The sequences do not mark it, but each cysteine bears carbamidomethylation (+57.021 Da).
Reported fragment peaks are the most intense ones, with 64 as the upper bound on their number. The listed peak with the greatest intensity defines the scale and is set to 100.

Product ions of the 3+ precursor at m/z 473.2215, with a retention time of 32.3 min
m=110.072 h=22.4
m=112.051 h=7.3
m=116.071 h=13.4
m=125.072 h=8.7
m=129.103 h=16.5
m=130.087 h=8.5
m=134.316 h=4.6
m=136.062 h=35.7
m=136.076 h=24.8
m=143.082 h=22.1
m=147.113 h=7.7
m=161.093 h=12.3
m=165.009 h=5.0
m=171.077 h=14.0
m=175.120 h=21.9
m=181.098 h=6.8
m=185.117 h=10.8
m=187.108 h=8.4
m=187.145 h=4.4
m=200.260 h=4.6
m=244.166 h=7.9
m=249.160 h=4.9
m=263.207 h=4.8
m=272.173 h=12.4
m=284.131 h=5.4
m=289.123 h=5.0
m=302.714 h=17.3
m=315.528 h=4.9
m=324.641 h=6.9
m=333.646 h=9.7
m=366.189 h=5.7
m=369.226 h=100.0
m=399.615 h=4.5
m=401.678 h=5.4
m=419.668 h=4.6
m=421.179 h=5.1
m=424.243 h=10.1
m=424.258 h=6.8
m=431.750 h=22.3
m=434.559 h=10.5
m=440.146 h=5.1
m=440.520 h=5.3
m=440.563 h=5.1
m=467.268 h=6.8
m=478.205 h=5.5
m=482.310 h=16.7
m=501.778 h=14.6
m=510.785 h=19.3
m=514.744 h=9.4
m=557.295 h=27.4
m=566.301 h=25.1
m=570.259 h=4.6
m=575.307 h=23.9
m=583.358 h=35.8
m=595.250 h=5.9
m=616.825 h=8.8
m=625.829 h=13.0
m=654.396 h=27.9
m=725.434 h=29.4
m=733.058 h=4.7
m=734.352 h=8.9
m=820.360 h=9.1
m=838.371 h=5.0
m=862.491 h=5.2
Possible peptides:
1. S(+79.97)TESAHAATLPPR (prob. 65%)
2. ST(+79.97)ESAHAATLPPR (prob. 20%)
3. STES(+79.97)AHAATLPPR (prob. 10%)
Organism: Homo sapiens
Measured neutral mass: 1416.643 Da
Peak identities (best match): y1 at 175.120 | y2 at 272.173 | y3 at 369.226 | y3++ at 185.117 | y4 at 482.310 | y5 at 583.358 | y6 at 654.396 | y7 at 725.434 | y8 at 862.491 | y8++ at 431.750 | y9++ at 467.268 | y10++ at 510.785 | y11++ at 575.307 | y12++ at 625.829 | y10-H2O++ at 501.778 | y11-H2O++ at 566.301 | y12-H2O++ at 616.825 | b2-H3PO4 at 171.077 | b6-H3PO4 at 595.250 | b7-H3PO4++ at 333.646 | b9-H3PO4 at 838.371 | precursor-H3PO4+++ at 440.563 | AA internal at 143.082 | imm. H at 110.072

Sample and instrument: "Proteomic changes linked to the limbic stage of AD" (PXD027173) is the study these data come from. Species: Homo sapiens. Recorded for this sample: material: brain tissue, perirhinal cortex; clinical group: Alzheimer's disease (Braak stage III-IV); extract: Fe(III)-IMAC phosphopeptide enrichment. Peptides were produced with trypsin as the protease. Which instrument and fragmentation? Q Exactive HF and HCD.